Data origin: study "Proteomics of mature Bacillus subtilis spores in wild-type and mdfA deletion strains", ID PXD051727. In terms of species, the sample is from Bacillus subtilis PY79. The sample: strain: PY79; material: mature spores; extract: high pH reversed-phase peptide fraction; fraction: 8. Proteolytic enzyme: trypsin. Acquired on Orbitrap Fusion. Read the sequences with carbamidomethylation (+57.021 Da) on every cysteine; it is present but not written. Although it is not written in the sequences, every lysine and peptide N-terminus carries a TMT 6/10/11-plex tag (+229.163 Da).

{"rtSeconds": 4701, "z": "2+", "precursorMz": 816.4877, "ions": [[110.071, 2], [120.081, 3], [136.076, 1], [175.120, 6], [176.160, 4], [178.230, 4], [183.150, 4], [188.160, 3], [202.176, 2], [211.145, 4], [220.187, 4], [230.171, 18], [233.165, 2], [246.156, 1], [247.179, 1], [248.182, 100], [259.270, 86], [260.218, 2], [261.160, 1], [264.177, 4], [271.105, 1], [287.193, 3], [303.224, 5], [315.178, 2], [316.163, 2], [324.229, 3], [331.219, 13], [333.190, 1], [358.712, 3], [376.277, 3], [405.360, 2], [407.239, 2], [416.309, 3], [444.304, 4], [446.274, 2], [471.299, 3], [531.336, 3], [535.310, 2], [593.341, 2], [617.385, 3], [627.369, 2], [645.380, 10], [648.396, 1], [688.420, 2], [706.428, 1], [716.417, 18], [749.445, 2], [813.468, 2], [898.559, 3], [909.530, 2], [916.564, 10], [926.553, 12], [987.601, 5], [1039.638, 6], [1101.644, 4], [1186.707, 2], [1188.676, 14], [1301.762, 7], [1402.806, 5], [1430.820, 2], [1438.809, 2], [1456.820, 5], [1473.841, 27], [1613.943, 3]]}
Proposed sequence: TISNAPIIFISAR (prob. 0.99)
Mods: only the fixed ones
Molecular formula: C72[13C]4H127N18[15N]O20
Bonds covered: 12 of 12
Neutral mass: 1630.961 Da
Order taken from the database: none
Peak annotations: 175.120 -> y1, 246.156 -> y2, 333.190 -> y3, 446.274 -> y4, 593.341 -> y5, 706.428 -> y6, 916.564 -> y8, 987.601 -> y9, 1101.644 -> y10, 1188.676 -> y11, 1301.762 -> y12, 331.219 -> b1, 444.304 -> b2, 531.336 -> b3, 645.380 -> b4, 716.417 -> b5, 813.468 -> b6, 926.553 -> b7, 1039.638 -> b8, 1186.707 -> b9, 315.178 -> y3-H2O, 316.163 -> y3-NH3, 688.420 -> y6-H2O, 898.559 -> y8-H2O, 627.369 -> b4-H2O, 909.530 -> b7-NH3, 303.224 -> a1, 416.309 -> a2, 617.385 -> a4, 324.229 -> internal-PII, 471.299 -> internal-PIIF, 120.081 -> imm(F), 230.171 -> tag ion